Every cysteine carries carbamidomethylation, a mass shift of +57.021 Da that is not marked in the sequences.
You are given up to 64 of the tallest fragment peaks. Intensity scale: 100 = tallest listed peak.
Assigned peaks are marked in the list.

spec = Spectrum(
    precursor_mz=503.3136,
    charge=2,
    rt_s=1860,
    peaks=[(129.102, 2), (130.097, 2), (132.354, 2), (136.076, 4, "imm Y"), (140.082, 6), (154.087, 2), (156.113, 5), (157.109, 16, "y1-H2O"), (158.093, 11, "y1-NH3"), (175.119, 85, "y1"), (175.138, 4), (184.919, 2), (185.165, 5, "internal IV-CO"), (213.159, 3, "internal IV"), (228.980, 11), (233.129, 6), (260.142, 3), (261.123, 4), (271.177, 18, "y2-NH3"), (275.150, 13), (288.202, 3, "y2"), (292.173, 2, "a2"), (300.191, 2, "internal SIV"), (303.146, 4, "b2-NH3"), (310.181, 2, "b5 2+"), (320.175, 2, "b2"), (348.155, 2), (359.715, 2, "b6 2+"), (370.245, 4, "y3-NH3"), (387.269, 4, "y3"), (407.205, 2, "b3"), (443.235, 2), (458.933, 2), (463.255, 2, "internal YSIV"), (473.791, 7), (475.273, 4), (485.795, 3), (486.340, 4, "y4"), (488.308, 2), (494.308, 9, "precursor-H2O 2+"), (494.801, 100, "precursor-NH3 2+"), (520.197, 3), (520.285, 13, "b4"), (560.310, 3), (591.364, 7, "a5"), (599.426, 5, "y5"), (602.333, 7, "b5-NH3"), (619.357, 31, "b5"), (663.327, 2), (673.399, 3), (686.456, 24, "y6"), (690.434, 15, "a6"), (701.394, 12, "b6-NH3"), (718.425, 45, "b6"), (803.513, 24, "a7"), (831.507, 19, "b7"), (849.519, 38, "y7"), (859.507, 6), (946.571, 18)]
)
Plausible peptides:
1. RYSIVVIR [confident, 99%]
Elemental formula: C46H80N14O11; Monoisotopic mass: 1004.6131 Da; Precursor mass error: -0.4 ppm; Matched intensity: 81%; Neutral mass: 1004.613 Da; Order not shown by the fragments: none

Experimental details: Proteolysis: trypsin. Recorded with HCD fragmentation (instrument: Orbitrap Exploris 480).